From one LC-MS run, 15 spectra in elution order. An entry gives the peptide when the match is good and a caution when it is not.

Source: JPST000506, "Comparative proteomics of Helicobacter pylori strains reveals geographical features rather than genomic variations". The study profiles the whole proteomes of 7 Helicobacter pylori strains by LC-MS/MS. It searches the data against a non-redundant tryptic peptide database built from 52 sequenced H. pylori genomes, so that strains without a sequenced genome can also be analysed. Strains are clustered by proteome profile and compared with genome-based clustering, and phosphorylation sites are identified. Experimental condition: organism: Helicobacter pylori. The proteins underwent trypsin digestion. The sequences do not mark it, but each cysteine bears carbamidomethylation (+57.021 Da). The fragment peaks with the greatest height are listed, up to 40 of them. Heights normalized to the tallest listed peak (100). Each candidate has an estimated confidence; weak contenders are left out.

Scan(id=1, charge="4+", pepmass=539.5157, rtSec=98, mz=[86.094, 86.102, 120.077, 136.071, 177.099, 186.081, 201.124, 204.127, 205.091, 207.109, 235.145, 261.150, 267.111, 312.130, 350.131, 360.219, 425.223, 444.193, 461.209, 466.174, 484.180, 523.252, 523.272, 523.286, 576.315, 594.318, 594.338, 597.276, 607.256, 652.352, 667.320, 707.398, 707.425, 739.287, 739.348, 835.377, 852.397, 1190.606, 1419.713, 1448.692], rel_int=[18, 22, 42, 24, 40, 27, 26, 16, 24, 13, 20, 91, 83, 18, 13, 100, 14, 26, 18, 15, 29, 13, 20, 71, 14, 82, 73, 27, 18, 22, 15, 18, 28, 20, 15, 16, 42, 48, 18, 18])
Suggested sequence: unassigned

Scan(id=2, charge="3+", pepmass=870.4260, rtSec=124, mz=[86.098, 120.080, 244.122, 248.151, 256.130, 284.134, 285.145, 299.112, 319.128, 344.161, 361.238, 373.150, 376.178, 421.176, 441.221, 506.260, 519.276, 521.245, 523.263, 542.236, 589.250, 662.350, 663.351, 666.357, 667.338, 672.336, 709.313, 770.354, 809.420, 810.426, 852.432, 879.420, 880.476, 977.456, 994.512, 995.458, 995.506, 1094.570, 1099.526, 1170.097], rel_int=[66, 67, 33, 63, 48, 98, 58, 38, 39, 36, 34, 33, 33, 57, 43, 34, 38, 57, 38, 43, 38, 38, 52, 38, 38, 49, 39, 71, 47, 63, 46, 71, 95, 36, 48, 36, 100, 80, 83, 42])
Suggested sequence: unassigned

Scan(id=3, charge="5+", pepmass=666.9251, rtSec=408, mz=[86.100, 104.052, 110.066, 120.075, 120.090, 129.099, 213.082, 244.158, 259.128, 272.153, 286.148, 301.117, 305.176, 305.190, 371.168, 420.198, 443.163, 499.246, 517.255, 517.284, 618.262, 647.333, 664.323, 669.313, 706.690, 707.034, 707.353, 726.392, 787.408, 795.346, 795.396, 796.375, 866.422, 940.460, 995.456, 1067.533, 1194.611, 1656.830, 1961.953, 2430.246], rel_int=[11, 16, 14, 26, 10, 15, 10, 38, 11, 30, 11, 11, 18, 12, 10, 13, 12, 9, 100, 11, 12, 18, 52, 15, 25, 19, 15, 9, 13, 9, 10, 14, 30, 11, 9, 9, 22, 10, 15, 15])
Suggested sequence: not identified

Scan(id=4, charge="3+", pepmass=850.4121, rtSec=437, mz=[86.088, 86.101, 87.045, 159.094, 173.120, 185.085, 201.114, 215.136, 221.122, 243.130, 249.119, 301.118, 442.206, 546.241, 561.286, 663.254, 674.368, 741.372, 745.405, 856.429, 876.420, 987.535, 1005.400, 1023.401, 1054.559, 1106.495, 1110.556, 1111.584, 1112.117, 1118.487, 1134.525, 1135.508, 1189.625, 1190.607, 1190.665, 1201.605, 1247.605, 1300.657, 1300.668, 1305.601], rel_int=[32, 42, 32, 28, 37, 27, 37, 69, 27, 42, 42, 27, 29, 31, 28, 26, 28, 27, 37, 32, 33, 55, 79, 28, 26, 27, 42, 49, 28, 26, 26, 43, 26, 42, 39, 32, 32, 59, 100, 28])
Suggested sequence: no reliable match

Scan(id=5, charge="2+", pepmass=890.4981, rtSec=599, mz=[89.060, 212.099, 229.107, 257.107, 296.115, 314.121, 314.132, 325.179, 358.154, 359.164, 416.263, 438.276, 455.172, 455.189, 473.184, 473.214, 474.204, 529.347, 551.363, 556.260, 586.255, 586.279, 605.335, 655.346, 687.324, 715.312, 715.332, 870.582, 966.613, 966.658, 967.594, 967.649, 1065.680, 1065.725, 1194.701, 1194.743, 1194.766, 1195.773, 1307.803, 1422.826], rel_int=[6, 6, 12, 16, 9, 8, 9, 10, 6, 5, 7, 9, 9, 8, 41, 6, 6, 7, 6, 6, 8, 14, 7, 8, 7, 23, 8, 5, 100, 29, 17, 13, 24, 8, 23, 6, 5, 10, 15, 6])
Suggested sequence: AYHTNKLFLERLFK [35%]; alternatively something else [65%]
Assignments: b4 473.21, y10 1307.80

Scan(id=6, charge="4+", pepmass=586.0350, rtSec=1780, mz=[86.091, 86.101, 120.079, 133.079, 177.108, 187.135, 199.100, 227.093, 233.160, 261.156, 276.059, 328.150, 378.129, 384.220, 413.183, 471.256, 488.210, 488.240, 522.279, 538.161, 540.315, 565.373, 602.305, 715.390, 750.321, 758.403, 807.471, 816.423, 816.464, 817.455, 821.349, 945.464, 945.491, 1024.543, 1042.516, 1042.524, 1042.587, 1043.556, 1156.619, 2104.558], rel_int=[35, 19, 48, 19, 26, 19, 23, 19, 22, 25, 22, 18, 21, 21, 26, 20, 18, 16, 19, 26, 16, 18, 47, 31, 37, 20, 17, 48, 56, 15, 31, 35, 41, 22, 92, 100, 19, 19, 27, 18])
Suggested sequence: not identified

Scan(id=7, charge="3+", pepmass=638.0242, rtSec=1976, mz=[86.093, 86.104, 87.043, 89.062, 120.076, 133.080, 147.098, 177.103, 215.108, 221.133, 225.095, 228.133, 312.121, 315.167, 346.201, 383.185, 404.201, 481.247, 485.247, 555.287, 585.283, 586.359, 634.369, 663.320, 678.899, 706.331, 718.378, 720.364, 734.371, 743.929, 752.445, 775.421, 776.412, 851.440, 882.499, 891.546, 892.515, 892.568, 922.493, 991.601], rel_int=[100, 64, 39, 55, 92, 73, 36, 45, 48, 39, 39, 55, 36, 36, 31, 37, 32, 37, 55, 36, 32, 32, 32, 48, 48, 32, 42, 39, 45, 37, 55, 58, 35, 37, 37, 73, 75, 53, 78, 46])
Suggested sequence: no confident match

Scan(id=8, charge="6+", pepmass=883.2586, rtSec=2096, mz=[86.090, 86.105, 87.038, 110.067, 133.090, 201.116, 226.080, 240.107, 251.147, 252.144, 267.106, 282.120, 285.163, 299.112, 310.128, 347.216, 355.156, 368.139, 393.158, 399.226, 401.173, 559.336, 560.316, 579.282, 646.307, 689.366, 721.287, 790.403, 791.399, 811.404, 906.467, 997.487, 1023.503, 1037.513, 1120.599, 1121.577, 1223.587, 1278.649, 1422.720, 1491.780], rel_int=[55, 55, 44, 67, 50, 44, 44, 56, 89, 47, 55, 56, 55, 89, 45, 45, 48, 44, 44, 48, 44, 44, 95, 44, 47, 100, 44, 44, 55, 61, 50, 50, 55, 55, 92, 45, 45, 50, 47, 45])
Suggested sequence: unidentified

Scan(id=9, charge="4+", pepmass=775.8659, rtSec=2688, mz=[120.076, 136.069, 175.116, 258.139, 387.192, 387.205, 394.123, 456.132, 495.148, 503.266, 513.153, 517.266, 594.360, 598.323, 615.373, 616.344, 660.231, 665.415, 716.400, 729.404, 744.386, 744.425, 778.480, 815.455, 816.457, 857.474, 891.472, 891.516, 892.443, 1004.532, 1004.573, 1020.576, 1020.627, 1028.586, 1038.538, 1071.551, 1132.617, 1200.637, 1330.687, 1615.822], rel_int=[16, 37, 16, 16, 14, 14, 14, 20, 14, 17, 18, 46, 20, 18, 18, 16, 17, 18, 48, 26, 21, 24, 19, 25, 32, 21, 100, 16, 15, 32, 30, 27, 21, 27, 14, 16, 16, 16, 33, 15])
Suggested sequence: no peptide assigned

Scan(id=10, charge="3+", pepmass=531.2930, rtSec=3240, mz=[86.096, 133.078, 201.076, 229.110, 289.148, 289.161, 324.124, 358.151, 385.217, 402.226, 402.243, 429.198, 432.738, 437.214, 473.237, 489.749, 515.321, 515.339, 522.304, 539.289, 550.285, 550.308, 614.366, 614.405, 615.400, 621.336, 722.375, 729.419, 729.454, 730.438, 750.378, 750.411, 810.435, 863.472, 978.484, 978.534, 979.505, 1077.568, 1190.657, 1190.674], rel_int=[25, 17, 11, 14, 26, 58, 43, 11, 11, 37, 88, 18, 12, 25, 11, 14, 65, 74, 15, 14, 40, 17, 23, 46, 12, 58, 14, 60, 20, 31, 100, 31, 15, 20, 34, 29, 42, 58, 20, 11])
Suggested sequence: not identified

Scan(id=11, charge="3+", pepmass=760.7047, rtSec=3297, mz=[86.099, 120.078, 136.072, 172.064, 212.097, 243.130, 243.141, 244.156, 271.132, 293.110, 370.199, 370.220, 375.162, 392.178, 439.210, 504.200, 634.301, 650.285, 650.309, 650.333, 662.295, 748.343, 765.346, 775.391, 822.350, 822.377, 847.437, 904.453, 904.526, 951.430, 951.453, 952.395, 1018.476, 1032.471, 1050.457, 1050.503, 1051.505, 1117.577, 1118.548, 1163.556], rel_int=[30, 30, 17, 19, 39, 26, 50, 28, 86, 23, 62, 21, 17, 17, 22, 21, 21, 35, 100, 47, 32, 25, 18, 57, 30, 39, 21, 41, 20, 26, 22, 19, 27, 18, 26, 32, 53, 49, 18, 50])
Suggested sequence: unassigned

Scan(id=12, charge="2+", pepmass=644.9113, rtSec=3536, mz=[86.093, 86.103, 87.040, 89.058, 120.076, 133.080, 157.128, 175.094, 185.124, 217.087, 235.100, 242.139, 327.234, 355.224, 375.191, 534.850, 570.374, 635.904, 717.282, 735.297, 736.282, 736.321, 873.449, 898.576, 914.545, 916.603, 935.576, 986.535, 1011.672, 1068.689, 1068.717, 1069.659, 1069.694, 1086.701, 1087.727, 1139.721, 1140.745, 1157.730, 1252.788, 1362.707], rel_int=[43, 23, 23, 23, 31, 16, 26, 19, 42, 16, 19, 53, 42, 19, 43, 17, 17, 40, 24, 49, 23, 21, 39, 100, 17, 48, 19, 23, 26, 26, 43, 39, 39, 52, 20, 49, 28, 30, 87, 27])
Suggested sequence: no peptide assigned

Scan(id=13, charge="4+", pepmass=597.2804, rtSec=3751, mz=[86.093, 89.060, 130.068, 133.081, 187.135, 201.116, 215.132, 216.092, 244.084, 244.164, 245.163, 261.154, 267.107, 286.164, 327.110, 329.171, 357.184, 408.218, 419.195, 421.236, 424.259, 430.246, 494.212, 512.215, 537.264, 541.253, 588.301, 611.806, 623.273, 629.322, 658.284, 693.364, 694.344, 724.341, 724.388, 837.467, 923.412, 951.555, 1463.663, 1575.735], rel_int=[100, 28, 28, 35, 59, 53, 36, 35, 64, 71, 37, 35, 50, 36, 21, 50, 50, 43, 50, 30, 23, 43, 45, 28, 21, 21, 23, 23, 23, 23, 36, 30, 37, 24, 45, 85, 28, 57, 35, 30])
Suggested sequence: unidentified

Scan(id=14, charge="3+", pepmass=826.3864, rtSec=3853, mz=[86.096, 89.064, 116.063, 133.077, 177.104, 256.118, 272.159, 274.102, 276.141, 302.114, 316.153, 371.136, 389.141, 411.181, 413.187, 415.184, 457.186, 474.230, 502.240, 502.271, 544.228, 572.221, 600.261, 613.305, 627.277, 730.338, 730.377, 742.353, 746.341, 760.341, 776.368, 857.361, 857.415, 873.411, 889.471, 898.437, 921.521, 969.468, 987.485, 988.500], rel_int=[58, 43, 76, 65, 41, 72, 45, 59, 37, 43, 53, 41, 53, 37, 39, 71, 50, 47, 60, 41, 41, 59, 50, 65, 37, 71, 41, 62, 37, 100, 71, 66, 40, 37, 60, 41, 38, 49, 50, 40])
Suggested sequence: no reliable match

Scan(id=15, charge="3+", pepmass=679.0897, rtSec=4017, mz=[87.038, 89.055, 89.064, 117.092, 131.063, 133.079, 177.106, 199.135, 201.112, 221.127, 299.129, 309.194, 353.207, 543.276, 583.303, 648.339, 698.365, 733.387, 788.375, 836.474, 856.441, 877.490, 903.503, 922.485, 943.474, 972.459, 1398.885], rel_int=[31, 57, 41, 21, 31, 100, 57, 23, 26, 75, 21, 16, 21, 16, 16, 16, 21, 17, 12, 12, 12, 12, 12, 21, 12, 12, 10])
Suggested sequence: not identified